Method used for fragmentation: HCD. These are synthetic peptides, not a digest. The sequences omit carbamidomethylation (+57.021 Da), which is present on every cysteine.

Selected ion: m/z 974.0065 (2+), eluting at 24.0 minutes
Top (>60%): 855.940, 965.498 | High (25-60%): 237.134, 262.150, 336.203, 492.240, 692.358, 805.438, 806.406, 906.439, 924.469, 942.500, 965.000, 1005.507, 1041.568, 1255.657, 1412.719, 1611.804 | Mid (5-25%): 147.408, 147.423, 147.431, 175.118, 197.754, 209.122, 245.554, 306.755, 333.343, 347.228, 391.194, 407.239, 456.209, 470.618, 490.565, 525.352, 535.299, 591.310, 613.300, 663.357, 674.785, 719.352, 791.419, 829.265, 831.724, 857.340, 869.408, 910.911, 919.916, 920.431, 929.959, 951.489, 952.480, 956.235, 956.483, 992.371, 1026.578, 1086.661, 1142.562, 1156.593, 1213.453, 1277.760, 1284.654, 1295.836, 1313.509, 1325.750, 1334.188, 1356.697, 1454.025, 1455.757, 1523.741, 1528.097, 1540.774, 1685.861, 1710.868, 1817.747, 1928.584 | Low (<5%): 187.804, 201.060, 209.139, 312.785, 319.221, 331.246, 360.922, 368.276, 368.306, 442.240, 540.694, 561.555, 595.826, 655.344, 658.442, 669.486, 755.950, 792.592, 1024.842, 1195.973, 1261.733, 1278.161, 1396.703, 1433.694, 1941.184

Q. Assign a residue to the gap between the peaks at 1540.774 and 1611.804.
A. The observed gap, 71.030, agrees with the residue mass of alanine (A), 71.037.

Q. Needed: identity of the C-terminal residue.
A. Residue: arginine (R).

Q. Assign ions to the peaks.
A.
175.118  y1+
209.139  a2+
237.134  b2+
262.150  y2+
336.203  b3+
391.194  y3+
407.239  b4+
492.240  y4+
535.299  b5+
591.310  y5+
663.357  b6+
692.358  y6+
791.419  b7+
805.438  y7+
806.406  y14++
855.940  y15++
906.439  b8+
924.469  y16++
942.500  y8+
965.000  prec-H2O++
965.498  prec-NH3++
1005.507  b9+
1041.568  y9+
1142.562  b10+
1156.593  y10+
1255.657  b11+
1284.654  y11+
1356.697  b12+
1412.719  y12+
1455.757  b13+
1523.741  y13-NH3+
1540.774  y13+
1611.804  y14+
1685.861  b15+
1710.868  y15+

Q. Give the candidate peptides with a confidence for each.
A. {"VHVAQQQDVHLTVTESR": "99%"}

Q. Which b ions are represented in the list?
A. b2, b3, b4, b5, b6, b7, b8, b9, b10, b11, b12, b13 and b15.

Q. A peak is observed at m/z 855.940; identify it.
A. m/z 855.940 represents y15++, namely the last 15 residues (VAQQQDVHLTVTESR), charge 2+.

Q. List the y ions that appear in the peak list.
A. y1, y2, y3, y4, y5, y6, y7, y8, y9, y10, y11, y12, y13, y14, y15 and y16.